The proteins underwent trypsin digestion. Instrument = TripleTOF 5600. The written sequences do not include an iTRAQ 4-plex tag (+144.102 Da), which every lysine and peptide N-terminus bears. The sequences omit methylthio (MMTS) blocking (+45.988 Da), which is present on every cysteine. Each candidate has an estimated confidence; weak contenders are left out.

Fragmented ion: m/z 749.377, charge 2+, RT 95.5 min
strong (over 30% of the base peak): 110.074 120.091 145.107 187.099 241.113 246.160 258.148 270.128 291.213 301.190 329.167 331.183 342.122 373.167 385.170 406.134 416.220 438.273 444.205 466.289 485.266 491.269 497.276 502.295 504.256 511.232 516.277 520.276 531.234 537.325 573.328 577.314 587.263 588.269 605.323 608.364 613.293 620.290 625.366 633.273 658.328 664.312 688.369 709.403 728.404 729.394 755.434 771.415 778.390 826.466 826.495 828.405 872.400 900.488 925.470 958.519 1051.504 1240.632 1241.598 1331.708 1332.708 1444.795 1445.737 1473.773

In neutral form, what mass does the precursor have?
1496.739 Da, which is the difference m/z − 1.00728 multiplied by 2.

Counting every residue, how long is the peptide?
The peptide has 14 residues.

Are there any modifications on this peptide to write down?
Modifications to report: none.

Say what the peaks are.
cleaved tag at 145.11; y3 at 258.15; y5 at 444.21; b3 at 466.29; b4 at 537.33; b5 at 608.36; b6 at 755.43; b7 at 826.47; y9-H2O at 872.40; b11 at 1240.63

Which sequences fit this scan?
ALHAAFALDGEAPA (confidence 0.90)

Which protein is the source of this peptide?
Aspartokinase (DN052_06180, A0A2W1KJS2), residues 395 to 408.